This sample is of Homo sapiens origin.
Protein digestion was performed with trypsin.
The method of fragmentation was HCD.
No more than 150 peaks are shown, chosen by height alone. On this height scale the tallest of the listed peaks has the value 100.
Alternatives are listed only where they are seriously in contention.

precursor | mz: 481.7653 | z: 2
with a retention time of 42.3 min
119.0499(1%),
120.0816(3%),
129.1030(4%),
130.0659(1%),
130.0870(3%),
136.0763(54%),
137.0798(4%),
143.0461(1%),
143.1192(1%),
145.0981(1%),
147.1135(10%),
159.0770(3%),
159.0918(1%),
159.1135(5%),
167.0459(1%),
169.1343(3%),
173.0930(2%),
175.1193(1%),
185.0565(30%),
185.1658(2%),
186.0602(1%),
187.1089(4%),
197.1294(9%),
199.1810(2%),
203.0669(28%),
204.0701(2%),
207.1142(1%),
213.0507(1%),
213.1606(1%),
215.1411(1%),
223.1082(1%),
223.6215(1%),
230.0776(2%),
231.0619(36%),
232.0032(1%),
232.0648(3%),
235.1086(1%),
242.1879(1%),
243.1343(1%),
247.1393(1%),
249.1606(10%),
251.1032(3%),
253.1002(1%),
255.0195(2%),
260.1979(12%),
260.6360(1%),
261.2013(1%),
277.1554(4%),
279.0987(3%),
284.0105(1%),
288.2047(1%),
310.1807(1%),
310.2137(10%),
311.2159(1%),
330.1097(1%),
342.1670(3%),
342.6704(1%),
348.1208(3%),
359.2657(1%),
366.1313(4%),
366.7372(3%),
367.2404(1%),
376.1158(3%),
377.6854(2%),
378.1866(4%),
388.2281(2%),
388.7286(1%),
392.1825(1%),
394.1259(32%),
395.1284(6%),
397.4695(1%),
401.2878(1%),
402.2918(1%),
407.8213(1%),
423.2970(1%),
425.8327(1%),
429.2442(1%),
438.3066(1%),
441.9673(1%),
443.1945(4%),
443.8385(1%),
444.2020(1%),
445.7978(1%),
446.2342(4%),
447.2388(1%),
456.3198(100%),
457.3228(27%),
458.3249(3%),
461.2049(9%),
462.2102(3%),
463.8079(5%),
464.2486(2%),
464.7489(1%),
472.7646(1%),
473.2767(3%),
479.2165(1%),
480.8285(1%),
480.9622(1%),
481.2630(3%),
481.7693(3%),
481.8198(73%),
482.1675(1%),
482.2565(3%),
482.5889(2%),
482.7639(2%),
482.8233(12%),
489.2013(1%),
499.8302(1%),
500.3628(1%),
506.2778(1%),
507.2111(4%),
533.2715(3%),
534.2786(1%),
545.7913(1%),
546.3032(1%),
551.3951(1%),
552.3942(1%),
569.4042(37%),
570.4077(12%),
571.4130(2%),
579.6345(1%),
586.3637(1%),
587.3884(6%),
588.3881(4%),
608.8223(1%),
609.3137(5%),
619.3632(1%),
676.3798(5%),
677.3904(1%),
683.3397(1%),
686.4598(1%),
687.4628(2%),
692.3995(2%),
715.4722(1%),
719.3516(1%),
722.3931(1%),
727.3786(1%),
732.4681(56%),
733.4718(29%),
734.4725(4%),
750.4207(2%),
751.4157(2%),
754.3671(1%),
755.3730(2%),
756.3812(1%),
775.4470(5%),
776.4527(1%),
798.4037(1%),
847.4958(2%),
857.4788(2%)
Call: DN[Deamidated]YIPVIK
How sure: very strong
Calculated mass: 961.5120 Da
Mass error: +4.2 ppm
Share of listed intensity explained: 65%
Cleavages seen: 7 of 7
Fragment matches:
ion	m/z
y4	456.32
y6	732.47
immonium Y	136.08
y5	569.40
b2	231.06
b3	394.13
y6 M+1	733.47
a2	203.07
y4 M+1	457.32
y2	260.20
y5 M+1	570.41
int. IPV	310.21
y1	147.11
int. YI-CO	249.16
int. PV	197.13
b3 M+1	395.13
y6 M+2	734.47
y1-H2O	129.10
int. YI	277.16
b4	507.21
a3	366.13
immonium Y M+1	137.08
int. N[Deamidated]Y-CO	251.10
b2 M+1	232.06
b3-H2O	376.12
y1-NH3	130.09
y6++	366.74
int. PV-CO	169.13
y4 M+2	458.32
int. YIPV	473.28
int. N[Deamidated]Y	279.10
y7	847.50
y5 M+2	571.41
int. VI-CO	185.17
a2 M+1	204.07
y3	359.27
b4-H2O	489.20
y2 M+1	261.20
int. IPV M+1	311.22
int. N[Deamidated]YI	392.18
y4-H2O	438.31
y2-H2O	242.19
int. VI	213.16
b7-H2O	798.40
int. IPVI	423.30
precursor-H2O++	472.76
y6++ M+1	367.24
b2-H2O	213.05
a4	479.22